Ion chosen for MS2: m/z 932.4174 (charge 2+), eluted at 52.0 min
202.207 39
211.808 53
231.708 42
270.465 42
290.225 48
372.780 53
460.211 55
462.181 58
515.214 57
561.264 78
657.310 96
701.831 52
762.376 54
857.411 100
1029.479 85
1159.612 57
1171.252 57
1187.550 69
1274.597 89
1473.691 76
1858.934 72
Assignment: SSERTPGAATASASGAAEDGA
Confidence: highly likely
Mods: none
Formula: C72H118N24O34
Monoisotopic mass: 1862.8242 Da
Precursor mass error: -2.1 ppm
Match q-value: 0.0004
Source protein: Mitochondrial import receptor subunit TOM40 homolog (TOMM40, O96008)
Measured neutral mass: 1862.820 Da
Stretches of unproven order: S1-R4, P6-A9, T10-A11, S12-A13, G15-A16, E18-A21
Matched peaks:
* 460.211 = b4
* 462.181 = y5
* 515.214 = y6-18
* 561.264 = b5
* 657.310 = b15-18^2
* 701.831 = b16^2
* 857.411 = b9
* 1029.479 = b11
* 1187.550 = b13
* 1274.597 = b14
* 1473.691 = b17

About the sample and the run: The study's record names Homo sapiens and Mus musculus. The digestion used trypsin. The instrument in this experiment was Q Exactive.